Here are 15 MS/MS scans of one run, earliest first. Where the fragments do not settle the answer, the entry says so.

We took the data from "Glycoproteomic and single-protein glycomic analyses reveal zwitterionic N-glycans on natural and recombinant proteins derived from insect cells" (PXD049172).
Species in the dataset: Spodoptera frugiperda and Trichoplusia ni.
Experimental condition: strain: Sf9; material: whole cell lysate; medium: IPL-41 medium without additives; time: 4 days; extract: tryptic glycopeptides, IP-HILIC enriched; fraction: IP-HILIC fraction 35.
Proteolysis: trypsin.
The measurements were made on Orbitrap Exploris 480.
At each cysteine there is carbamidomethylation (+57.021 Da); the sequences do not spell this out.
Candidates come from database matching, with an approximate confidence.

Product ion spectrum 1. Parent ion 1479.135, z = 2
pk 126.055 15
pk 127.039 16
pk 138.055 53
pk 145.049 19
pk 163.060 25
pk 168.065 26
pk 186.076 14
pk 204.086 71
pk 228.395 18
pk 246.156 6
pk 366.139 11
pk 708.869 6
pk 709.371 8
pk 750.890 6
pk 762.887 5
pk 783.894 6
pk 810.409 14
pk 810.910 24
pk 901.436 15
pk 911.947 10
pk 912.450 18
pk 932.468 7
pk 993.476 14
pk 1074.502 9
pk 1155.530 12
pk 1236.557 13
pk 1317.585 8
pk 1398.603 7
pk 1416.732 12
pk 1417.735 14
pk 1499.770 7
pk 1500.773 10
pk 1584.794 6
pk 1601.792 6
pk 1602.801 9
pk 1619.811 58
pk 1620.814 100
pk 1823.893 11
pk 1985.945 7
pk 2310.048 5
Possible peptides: no reliable match
Measured neutral mass: 2956.255 Da

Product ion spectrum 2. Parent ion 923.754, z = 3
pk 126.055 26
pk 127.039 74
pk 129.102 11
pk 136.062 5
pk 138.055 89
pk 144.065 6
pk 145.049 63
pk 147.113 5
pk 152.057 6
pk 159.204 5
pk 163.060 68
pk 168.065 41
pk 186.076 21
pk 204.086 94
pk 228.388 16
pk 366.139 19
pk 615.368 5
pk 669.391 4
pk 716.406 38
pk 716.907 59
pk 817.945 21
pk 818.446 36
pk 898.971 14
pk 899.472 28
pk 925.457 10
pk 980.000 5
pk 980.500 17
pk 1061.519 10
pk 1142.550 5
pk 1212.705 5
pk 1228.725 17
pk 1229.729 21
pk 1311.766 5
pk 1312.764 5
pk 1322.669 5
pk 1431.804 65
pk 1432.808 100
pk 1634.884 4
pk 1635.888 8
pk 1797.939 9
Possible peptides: none found
Measured neutral mass: 2768.240 Da

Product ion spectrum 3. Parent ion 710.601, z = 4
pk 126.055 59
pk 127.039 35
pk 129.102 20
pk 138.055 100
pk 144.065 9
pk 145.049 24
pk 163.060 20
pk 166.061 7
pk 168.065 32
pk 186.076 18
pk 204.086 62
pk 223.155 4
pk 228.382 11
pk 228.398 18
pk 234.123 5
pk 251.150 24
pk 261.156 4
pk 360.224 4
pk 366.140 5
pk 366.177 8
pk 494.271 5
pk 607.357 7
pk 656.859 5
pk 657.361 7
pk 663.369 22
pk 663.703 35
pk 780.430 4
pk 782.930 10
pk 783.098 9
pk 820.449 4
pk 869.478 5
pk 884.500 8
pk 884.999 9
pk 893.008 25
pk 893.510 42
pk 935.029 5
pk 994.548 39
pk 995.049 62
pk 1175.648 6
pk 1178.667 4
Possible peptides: {"LHDKINGQIGVHIVN(HexNAc2Hex4)K": "90%"}
Modifications: an N-glycan of composition HexNAc2Hex4 on N15
Molecular formula: C119H199N27O52
Measured neutral mass: 2838.375 Da
Residues whose order the peaks leave open: L1-H2, N6-V11, N15-K16
Peaks accounted for:
pk 126.055 59 <unassigned>
pk 127.039 35 <unassigned>
pk 129.102 20 <y1-H2O>
pk 138.055 100 <oxonium HexNAc fragment>
pk 144.065 9 <oxonium HexNAc fragment>
pk 145.049 24 <unassigned>
pk 163.060 20 <unassigned>
pk 166.061 7 <unassigned>
pk 168.065 32 <oxonium HexNAc-2H2O>
pk 186.076 18 <oxonium HexNAc-H2O>
pk 204.086 62 <oxonium HexNAc>
pk 223.155 4 <a2>
pk 228.382 11 <unassigned>
pk 228.398 18 <unassigned>
pk 234.123 5 <unassigned>
pk 251.150 24 <b2>
pk 261.156 4 <y2>
pk 360.224 4 <y3>
pk 366.140 5 <oxonium HexHexNAc>
pk 366.177 8 <b3>
pk 494.271 5 <b4>
pk 607.357 7 <b5>
pk 656.859 5 <b12^2>
pk 657.361 7 <b12^2 isotope>
pk 663.369 22 <Y1^3>
pk 663.703 35 <Y1^3 isotope>
pk 780.430 4 <unassigned>
pk 782.930 10 <unassigned>
pk 783.098 9 <unassigned>
pk 820.449 4 <unassigned>
pk 869.478 5 <unassigned>
pk 884.500 8 <unassigned>
pk 884.999 9 <unassigned>
pk 893.008 25 <Y0^2>
pk 893.510 42 <Y0^2 isotope>
pk 935.029 5 <unassigned>
pk 994.548 39 <Y1^2>
pk 995.049 62 <Y1^2 isotope>
pk 1175.648 6 <b11>
pk 1178.667 4 <y11>

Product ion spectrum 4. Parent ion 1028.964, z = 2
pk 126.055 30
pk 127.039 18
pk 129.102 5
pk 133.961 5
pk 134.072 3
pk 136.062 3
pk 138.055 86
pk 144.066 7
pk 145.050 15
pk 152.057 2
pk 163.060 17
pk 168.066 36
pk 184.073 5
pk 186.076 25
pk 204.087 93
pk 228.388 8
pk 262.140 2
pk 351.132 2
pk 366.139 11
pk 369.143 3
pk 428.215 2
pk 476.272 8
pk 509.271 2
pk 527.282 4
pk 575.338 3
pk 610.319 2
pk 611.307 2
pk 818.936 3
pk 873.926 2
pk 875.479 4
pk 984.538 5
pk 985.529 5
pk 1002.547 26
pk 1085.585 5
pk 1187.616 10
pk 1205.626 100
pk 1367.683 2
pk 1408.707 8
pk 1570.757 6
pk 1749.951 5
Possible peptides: {"EALN(HexNAc2Hex4)VTLDK": "90%"}
Modifications: an N-glycan of composition HexNAc2Hex4 on N4
Molecular formula: C83H141N13O46
Measured neutral mass: 2055.913 Da
Residues whose order the peaks leave open: E1-N4, T6-L7, D8-K9
Peaks accounted for:
pk 126.055 30 <unassigned>
pk 127.039 18 <unassigned>
pk 129.102 5 <y1-H2O>
pk 133.961 5 <unassigned>
pk 134.072 3 <unassigned>
pk 136.062 3 <unassigned>
pk 138.055 86 <oxonium HexNAc fragment>
pk 144.066 7 <oxonium HexNAc fragment>
pk 145.050 15 <unassigned>
pk 152.057 2 <unassigned>
pk 163.060 17 <unassigned>
pk 168.066 36 <oxonium HexNAc-2H2O>
pk 184.073 5 <unassigned>
pk 186.076 25 <oxonium HexNAc-H2O>
pk 204.087 93 <oxonium HexNAc>
pk 228.388 8 <unassigned>
pk 262.140 2 <y2>
pk 351.132 2 <unassigned>
pk 366.139 11 <oxonium HexHexNAc>
pk 369.143 3 <unassigned>
pk 428.215 2 <b4>
pk 476.272 8 <y4>
pk 509.271 2 <b5-H2O>
pk 527.282 4 <b5>
pk 575.338 3 <y5>
pk 610.319 2 <b6-H2O>
pk 611.307 2 <b6-NH3>
pk 818.936 3 <unassigned>
pk 873.926 2 <unassigned>
pk 875.479 4 <unassigned>
pk 984.538 5 <unassigned>
pk 985.529 5 <unassigned>
pk 1002.547 26 <Y0>
pk 1085.585 5 <unassigned>
pk 1187.616 10 <unassigned>
pk 1205.626 100 <Y1>
pk 1367.683 2 <unassigned>
pk 1408.707 8 <Y2>
pk 1570.757 6 <Y3>
pk 1749.951 5 <unassigned>

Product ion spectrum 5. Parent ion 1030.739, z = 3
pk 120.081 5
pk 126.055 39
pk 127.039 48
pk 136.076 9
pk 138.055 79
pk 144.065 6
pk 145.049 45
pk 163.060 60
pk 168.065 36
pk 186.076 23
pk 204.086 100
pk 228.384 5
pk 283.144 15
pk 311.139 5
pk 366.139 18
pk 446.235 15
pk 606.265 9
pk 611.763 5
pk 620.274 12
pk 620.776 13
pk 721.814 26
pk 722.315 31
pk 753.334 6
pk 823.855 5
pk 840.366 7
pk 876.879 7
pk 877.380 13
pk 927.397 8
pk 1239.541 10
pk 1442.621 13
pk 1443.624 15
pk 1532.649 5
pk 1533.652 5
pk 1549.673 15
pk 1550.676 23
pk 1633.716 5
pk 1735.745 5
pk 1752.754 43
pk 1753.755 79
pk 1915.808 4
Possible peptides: {"YFPTN(HexNAc2Hex7)SSFCPSSR": "90%"}
Modifications: an N-glycan of composition HexNAc2Hex7 on N5
Molecular formula: C126H192N20O67S
Measured neutral mass: 3089.195 Da
Residues whose order the peaks leave open: Y1-F2, P3-N5, P10-R13
Peaks accounted for:
pk 120.081 5 <F immonium>
pk 126.055 39 <unassigned>
pk 127.039 48 <unassigned>
pk 136.076 9 <Y immonium>
pk 138.055 79 <oxonium HexNAc fragment>
pk 144.065 6 <oxonium HexNAc fragment>
pk 145.049 45 <unassigned>
pk 163.060 60 <unassigned>
pk 168.065 36 <oxonium HexNAc-2H2O>
pk 186.076 23 <oxonium HexNAc-H2O>
pk 204.086 100 <oxonium HexNAc>
pk 228.384 5 <unassigned>
pk 283.144 15 <a2>
pk 311.139 5 <b2>
pk 366.139 18 <oxonium HexHexNAc>
pk 446.235 15 <y4>
pk 606.265 9 <y5>
pk 611.763 5 <y11-NH3^2>
pk 620.274 12 <y11^2>
pk 620.776 13 <y11^2 isotope>
pk 721.814 26 <unassigned>
pk 722.315 31 <unassigned>
pk 753.334 6 <y6>
pk 823.855 5 <unassigned>
pk 840.366 7 <y7>
pk 876.879 7 <Y1^2>
pk 877.380 13 <Y1^2 isotope>
pk 927.397 8 <y8>
pk 1239.541 10 <y11>
pk 1442.621 13 <unassigned>
pk 1443.624 15 <unassigned>
pk 1532.649 5 <unassigned>
pk 1533.652 5 <unassigned>
pk 1549.673 15 <Y0>
pk 1550.676 23 <Y0 isotope>
pk 1633.716 5 <unassigned>
pk 1735.745 5 <unassigned>
pk 1752.754 43 <Y1>
pk 1753.755 79 <Y1 isotope>
pk 1915.808 4 <unassigned>

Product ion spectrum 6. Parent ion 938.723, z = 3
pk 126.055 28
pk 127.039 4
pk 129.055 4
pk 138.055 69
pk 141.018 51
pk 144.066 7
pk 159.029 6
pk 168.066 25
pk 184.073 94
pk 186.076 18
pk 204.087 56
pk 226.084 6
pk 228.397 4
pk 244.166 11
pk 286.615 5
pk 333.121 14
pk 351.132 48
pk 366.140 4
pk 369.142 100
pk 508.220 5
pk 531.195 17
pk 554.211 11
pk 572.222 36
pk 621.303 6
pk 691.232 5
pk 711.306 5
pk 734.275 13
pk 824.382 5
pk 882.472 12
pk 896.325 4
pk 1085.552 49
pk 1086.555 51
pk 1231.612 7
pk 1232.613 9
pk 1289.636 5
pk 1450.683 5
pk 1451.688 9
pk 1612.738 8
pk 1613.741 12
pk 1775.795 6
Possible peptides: no peptide assigned
Measured neutral mass: 2813.147 Da

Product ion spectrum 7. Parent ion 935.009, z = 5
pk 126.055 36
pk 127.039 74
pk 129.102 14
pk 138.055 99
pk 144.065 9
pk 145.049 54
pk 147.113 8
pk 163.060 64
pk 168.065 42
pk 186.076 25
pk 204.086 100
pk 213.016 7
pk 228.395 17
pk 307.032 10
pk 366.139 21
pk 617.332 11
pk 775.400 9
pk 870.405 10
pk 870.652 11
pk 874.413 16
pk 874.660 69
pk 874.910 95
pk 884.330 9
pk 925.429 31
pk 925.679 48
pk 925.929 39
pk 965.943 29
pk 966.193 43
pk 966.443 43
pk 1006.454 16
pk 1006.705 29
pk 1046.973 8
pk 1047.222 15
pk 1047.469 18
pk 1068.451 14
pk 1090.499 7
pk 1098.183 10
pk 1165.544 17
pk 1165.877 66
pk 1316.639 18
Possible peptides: not identified
Measured neutral mass: 4670.009 Da

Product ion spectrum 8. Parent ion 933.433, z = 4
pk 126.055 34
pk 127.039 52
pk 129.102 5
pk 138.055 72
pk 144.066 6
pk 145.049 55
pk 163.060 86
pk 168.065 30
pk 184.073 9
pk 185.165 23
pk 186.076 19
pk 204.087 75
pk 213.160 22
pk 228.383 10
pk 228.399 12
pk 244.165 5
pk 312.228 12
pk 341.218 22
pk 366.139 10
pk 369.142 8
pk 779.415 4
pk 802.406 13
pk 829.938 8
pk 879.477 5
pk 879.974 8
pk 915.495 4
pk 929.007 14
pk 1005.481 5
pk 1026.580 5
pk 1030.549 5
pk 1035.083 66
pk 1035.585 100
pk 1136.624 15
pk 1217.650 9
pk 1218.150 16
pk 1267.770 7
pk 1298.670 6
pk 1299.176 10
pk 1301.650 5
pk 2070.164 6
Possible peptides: {"VIVVTGLTNEKLPVNN(HexNAc2Hex9)R": "90%"}
Modifications: an N-glycan of composition HexNAc2Hex9 on N16
Molecular formula: C152H260N26O80
Measured neutral mass: 3729.703 Da
Residues whose order the peaks leave open: V1-I2, V4-E10, K11-L12, P13-R17
Peaks accounted for:
pk 126.055 34 <unassigned>
pk 127.039 52 <unassigned>
pk 129.102 5 <unassigned>
pk 138.055 72 <oxonium HexNAc fragment>
pk 144.066 6 <oxonium HexNAc fragment>
pk 145.049 55 <unassigned>
pk 163.060 86 <unassigned>
pk 168.065 30 <oxonium HexNAc-2H2O>
pk 184.073 9 <unassigned>
pk 185.165 23 <a2>
pk 186.076 19 <oxonium HexNAc-H2O>
pk 204.087 75 <oxonium HexNAc>
pk 213.160 22 <b2>
pk 228.383 10 <unassigned>
pk 228.399 12 <unassigned>
pk 244.165 5 <unassigned>
pk 312.228 12 <b3>
pk 341.218 22 <unassigned>
pk 366.139 10 <oxonium HexHexNAc>
pk 369.142 8 <unassigned>
pk 779.415 4 <unassigned>
pk 802.406 13 <unassigned>
pk 829.938 8 <unassigned>
pk 879.477 5 <unassigned>
pk 879.974 8 <unassigned>
pk 915.495 4 <unassigned>
pk 929.007 14 <unassigned>
pk 1005.481 5 <unassigned>
pk 1026.580 5 <b10>
pk 1030.549 5 <unassigned>
pk 1035.083 66 <Y1^2>
pk 1035.585 100 <Y1^2 isotope>
pk 1136.624 15 <Y2^2>
pk 1217.650 9 <Y3^2>
pk 1218.150 16 <Y3^2 isotope>
pk 1267.770 7 <b12>
pk 1298.670 6 <Y4^2>
pk 1299.176 10 <Y4^2 isotope>
pk 1301.650 5 <unassigned>
pk 2070.164 6 <unassigned>

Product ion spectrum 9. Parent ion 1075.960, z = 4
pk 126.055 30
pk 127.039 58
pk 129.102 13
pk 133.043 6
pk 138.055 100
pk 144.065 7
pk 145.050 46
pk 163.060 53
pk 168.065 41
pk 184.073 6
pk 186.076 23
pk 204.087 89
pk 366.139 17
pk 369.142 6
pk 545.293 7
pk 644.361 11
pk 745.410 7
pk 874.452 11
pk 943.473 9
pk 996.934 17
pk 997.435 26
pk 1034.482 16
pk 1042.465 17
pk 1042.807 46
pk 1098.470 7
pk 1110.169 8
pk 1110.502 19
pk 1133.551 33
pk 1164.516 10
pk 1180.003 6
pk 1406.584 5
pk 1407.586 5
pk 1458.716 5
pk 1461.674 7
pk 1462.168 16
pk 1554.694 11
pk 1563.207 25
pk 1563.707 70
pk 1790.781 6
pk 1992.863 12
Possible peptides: {"KTLSDVTECVPIDNFGCDGHEN(HexNAc2Hex6)STVK": "90%"}
Modifications: an N-glycan of composition HexNAc2Hex6 on N22
Molecular formula: C173H278N36O86S2
Measured neutral mass: 4299.811 Da
Residues whose order the peaks leave open: K1-D5, P11-D13, N14-K26
Peaks accounted for:
pk 126.055 30 <unassigned>
pk 127.039 58 <unassigned>
pk 129.102 13 <y1-H2O>
pk 133.043 6 <C(cam) immonium>
pk 138.055 100 <oxonium HexNAc fragment>
pk 144.065 7 <oxonium HexNAc fragment>
pk 145.050 46 <unassigned>
pk 163.060 53 <unassigned>
pk 168.065 41 <oxonium HexNAc-2H2O>
pk 184.073 6 <unassigned>
pk 186.076 23 <oxonium HexNAc-H2O>
pk 204.087 89 <oxonium HexNAc>
pk 366.139 17 <oxonium HexHexNAc>
pk 369.142 6 <unassigned>
pk 545.293 7 <b5>
pk 644.361 11 <b6>
pk 745.410 7 <b7>
pk 874.452 11 <b8>
pk 943.473 9 <unassigned>
pk 996.934 17 <unassigned>
pk 997.435 26 <unassigned>
pk 1034.482 16 <b9>
pk 1042.465 17 <Y1^3>
pk 1042.807 46 <Y1^3 isotope>
pk 1098.470 7 <unassigned>
pk 1110.169 8 <Y2^3>
pk 1110.502 19 <Y2^3 isotope>
pk 1133.551 33 <b10>
pk 1164.516 10 <unassigned>
pk 1180.003 6 <unassigned>
pk 1406.584 5 <unassigned>
pk 1407.586 5 <unassigned>
pk 1458.716 5 <b13>
pk 1461.674 7 <Y0^2>
pk 1462.168 16 <Y0^2 isotope>
pk 1554.694 11 <unassigned>
pk 1563.207 25 <Y1^2>
pk 1563.707 70 <Y1^2 isotope>
pk 1790.781 6 <unassigned>
pk 1992.863 12 <unassigned>

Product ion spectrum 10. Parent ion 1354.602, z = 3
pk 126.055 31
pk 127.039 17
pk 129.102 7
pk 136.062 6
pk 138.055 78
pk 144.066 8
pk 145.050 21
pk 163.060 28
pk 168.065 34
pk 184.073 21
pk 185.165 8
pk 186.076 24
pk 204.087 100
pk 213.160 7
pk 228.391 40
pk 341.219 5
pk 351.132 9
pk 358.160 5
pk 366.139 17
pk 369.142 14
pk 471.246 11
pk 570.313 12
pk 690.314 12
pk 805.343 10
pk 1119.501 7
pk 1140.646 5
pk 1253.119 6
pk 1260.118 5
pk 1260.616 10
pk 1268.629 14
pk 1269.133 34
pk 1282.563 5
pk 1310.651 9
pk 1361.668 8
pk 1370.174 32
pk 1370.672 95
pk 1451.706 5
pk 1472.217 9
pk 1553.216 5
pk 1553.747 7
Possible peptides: {"IVEEVISEKLNYSNIDSNNNNK plus an N-glycan near 1525 Da; its composition is open, taking the precursor as the M+1 isotope peak": "90%"}
Measured neutral mass: 4060.784 Da
Peaks accounted for:
pk 126.055 31 <unassigned>
pk 127.039 17 <unassigned>
pk 129.102 7 <y1-H2O>
pk 136.062 6 <unassigned>
pk 138.055 78 <oxonium HexNAc fragment>
pk 144.066 8 <oxonium HexNAc fragment>
pk 145.050 21 <unassigned>
pk 163.060 28 <unassigned>
pk 168.065 34 <oxonium HexNAc-2H2O>
pk 184.073 21 <unassigned>
pk 185.165 8 <a2>
pk 186.076 24 <oxonium HexNAc-H2O>
pk 204.087 100 <oxonium HexNAc>
pk 213.160 7 <b2>
pk 228.391 40 <unassigned>
pk 341.219 5 <unassigned>
pk 351.132 9 <unassigned>
pk 358.160 5 <int. VEE>
pk 366.139 17 <oxonium HexHexNAc>
pk 369.142 14 <unassigned>
pk 471.246 11 <b4>
pk 570.313 12 <b5>
pk 690.314 12 <y6>
pk 805.343 10 <y7>
pk 1119.501 7 <y10>
pk 1140.646 5 <b10>
pk 1253.119 6 <unassigned>
pk 1260.118 5 <unassigned>
pk 1260.616 10 <unassigned>
pk 1268.629 14 <Y0^2>
pk 1269.133 34 <Y0^2 isotope>
pk 1282.563 5 <y11>
pk 1310.651 9 <unassigned>
pk 1361.668 8 <unassigned>
pk 1370.174 32 <Y1^2>
pk 1370.672 95 <Y1^2 isotope>
pk 1451.706 5 <unassigned>
pk 1472.217 9 <unassigned>
pk 1553.216 5 <unassigned>
pk 1553.747 7 <unassigned>

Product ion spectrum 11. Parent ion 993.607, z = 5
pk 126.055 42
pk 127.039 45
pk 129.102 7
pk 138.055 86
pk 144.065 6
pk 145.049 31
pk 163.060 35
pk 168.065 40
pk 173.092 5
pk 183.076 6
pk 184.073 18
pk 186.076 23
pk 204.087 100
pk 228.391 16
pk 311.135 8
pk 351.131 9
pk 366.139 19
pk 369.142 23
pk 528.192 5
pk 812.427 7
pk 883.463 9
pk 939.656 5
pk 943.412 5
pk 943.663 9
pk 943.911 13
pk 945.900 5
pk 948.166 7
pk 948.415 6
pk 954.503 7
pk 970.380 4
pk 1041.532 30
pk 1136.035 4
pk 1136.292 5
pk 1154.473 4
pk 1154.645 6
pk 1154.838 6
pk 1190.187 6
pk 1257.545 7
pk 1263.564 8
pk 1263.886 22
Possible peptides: not identified
Measured neutral mass: 4962.999 Da

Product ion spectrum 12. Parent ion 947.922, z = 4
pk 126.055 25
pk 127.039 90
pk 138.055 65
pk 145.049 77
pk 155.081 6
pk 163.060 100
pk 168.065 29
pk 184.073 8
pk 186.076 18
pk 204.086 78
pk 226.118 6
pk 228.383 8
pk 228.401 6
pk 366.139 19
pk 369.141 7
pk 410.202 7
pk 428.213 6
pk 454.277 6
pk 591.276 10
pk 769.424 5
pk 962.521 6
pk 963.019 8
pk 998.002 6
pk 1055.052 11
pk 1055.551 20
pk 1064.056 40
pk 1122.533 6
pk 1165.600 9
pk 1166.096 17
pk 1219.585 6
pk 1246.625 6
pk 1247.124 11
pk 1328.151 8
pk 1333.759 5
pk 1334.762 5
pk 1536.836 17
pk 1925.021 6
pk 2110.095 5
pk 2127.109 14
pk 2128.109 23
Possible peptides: unassigned
Measured neutral mass: 3787.659 Da

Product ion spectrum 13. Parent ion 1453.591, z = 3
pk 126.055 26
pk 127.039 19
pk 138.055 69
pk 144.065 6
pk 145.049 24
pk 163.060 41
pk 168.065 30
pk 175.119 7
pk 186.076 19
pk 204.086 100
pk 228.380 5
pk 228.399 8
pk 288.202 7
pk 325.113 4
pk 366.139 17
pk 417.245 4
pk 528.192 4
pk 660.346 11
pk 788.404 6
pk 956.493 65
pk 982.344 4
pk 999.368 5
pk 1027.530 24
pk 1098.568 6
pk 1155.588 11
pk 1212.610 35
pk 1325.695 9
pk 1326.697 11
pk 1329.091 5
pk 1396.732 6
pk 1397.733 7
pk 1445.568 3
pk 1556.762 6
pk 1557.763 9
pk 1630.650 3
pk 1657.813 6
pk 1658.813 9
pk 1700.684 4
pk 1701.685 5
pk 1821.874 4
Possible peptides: no peptide assigned
Measured neutral mass: 4357.751 Da

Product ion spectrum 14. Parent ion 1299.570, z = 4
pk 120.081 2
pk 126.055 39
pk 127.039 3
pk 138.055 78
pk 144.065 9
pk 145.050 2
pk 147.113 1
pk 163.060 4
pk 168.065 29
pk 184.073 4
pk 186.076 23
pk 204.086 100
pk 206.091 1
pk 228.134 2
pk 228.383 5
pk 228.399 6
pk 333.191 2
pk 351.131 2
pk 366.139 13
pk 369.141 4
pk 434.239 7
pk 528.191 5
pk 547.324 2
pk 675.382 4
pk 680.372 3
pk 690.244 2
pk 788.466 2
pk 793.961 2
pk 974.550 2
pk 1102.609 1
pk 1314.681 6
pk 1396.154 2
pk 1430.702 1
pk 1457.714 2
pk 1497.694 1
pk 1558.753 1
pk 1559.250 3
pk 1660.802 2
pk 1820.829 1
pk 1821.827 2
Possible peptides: no confident match
Measured neutral mass: 5194.251 Da

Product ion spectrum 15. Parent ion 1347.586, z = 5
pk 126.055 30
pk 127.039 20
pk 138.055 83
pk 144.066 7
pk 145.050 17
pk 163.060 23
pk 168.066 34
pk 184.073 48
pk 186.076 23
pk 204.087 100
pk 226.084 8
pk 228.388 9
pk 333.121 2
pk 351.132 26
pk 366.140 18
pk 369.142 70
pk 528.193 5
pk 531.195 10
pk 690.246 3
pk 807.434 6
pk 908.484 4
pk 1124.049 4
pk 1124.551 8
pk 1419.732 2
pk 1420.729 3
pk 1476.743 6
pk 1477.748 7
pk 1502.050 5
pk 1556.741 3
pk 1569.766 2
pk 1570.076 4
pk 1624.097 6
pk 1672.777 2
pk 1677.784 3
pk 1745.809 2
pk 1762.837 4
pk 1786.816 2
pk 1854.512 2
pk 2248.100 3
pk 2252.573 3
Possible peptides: unassigned
Measured neutral mass: 6732.894 Da